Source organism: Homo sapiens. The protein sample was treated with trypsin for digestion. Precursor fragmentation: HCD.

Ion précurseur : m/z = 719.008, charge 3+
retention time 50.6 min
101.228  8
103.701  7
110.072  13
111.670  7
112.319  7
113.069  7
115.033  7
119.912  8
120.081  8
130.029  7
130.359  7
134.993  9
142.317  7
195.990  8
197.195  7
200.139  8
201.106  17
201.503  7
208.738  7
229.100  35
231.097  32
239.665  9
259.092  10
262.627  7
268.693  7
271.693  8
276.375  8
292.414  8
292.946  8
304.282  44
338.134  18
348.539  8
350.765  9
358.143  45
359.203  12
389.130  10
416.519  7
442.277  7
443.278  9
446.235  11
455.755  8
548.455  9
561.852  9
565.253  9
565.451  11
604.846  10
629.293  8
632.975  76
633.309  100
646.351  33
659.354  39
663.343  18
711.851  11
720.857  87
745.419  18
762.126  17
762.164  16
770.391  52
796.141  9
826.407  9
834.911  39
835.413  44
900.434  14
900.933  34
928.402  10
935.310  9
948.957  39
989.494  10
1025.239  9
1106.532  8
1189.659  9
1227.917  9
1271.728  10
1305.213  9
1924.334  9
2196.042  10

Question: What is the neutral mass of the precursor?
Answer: 2154.002 Da, where the mass equals 3 times (m/z − 1.00728).

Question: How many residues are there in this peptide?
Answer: 19 amino acid residues.

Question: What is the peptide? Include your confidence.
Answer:
* EEPMEVDIQDSHVSISPSR (prob. 99%)

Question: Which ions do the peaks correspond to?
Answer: 110.072 [Imm-H], 231.097 [a2], 259.092 [b2], 338.134 [b3-H2O], 358.143 [int. EPM], 359.203 [y3], 446.235 [y4], 632.975 [y17 3+], 633.309 [y17 3+ isotope], 646.351 [y6], 663.343 [y12 2+], 711.851 [y13-H2O 2+], 720.857 [y13 2+], 745.419 [y7], 770.391 [y14 2+], 834.911 [y15 2+], 835.413 [y15 2+ isotope], 900.434 [y16 2+], 948.957 [y17 2+]